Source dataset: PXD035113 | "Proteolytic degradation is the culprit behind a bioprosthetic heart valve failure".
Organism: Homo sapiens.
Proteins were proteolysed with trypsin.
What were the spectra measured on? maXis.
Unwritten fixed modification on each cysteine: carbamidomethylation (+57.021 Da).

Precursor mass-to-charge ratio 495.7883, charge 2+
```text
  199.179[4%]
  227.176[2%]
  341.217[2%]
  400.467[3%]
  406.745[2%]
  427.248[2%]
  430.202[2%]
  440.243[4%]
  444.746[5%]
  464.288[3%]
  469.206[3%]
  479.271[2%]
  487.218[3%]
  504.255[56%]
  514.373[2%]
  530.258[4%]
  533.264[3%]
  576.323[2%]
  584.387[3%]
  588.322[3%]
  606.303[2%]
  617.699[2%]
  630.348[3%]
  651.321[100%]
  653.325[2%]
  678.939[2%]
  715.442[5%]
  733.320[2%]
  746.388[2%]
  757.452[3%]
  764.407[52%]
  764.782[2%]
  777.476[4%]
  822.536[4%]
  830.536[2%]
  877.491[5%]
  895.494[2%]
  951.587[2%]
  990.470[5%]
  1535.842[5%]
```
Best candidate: none found
Precursor neutral mass: 989.562 Da